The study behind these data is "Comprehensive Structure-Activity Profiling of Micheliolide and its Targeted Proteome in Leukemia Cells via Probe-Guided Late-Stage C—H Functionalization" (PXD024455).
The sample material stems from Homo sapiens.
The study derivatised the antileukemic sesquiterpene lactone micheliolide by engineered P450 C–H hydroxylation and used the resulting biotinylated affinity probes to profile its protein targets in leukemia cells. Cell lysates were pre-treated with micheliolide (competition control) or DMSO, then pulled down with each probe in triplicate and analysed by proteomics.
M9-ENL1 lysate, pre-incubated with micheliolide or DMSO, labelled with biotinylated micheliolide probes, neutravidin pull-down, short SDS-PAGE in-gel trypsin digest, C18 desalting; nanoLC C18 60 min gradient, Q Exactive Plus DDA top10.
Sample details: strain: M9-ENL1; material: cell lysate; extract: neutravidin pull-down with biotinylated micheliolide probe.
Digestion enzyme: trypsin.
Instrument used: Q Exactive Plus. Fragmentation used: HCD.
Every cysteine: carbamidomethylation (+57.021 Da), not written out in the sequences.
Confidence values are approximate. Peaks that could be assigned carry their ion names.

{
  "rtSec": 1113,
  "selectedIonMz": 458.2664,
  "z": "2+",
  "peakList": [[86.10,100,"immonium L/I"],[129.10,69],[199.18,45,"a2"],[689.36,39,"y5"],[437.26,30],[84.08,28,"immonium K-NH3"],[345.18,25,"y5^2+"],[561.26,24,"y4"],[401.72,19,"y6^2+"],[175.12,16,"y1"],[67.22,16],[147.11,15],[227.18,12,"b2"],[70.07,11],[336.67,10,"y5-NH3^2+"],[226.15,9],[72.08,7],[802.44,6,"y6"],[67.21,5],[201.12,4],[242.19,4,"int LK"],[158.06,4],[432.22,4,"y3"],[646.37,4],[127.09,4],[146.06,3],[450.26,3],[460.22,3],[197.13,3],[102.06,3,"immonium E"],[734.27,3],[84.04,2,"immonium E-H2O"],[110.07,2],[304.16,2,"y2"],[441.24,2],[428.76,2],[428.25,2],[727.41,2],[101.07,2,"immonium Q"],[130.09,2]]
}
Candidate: ILKEQER
Estimated confidence: very likely, 85%
Also possible: LLKEQER - long shot, 10%
PTMs: none
Molecular formula: C39H70N12O13
Precursor mass error: -0.3 ppm
Measured neutral mass: 914.518 Da
Stretches of unproven order: none